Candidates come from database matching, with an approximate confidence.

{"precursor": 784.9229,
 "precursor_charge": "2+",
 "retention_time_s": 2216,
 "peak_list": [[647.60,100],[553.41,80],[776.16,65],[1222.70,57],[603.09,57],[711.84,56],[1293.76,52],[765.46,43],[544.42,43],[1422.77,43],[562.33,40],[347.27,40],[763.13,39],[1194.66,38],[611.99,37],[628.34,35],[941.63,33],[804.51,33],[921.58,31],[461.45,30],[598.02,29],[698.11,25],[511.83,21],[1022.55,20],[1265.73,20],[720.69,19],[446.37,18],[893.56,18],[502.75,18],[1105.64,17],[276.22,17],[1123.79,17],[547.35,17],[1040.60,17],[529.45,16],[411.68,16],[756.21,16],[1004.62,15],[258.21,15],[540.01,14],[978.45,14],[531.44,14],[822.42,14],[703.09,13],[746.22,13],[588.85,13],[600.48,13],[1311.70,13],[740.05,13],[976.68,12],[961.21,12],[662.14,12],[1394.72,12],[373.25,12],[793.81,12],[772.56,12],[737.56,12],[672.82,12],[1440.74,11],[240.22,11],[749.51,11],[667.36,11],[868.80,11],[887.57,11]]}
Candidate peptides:
#1 TRDGVVHGVTTVAEK: 0.99
Molecular formula: C66H113N21O23
Calculated monoisotopic mass: 1567.8318 Da
Bonds covered: 12 of 14
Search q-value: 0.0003
Source protein: Alpha-synuclein (SNCA, A0A6J0U1H5)
Organism: Pogona vitticeps
Measured neutral mass: 1567.831 Da
Stretches of unproven order: T1-R2, G4-V5
Ion assignments:
240.22: b2-H2O
258.21: b2
276.22: y2
347.27: y3
373.25: b3
446.37: y4
461.45: b9^2+
511.83: b10^2+ or y10-H2O^2+
529.45: b5 or y5-H2O
547.35: y5
562.33: b11^2+
600.48: a6
611.99: b12^2+
628.34: b6
647.60: b13^2+ or y13-H2O^2+
711.84: b14^2+
765.46: b7
776.16: precursor-H2O^2+
804.51: y8
822.42: b8
893.56: a9
921.58: b9
941.63: y9
1004.62: b10-H2O
1022.55: b10
1040.60: y10
1105.64: b11-H2O
1222.70: b12
1265.73: a13
1293.76: b13
1311.70: y13
1422.77: b14

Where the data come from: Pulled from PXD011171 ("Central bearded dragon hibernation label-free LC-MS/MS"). The sample was prepared from Pogona vitticeps. Enzyme: trypsin. Spectrometer: Orbitrap Fusion Lumos. Fragment m/z values are accurate only to about 0.5.